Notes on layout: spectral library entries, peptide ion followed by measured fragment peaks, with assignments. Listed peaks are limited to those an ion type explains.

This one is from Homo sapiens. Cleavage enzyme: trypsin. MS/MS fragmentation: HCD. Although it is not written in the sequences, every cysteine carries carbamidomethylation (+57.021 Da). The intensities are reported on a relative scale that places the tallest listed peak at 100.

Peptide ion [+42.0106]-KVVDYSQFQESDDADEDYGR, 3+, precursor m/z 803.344
143.118	7	a1
175.119	34	y1
203.067	7	internal SD
232.141	12	y2
242.186	33	a2
258.108	8	internal QE
270.181	38	b2
276.134	38	internal QF
367.689	7	b6++
369.251	15	b3
395.202	45	y3
484.276	12	b4
510.230	14	y4
621.261	10	y5-H2O
639.270	29	y5
647.334	40	b5
691.762	12	y12-NH3++
754.293	54	y6
825.338	42	y7
862.428	41	b7
940.371	44	y8
1055.388	46	y9
1137.573	14	b9
1142.416	100	y10
1271.466	49	y11
Conf.: 99%

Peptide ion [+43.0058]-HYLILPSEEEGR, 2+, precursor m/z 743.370
181.071	28	b1
232.140	5	y2
344.134	47	b2
361.183	3	y3
429.224	4	a3
457.218	41	b3
490.223	3	y4
570.302	27	b4
683.386	5	b5
803.350	100	y7
916.434	61	y8
1029.517	47	y9
1142.602	39	y10
1305.666	30	y11
Conf.: 99%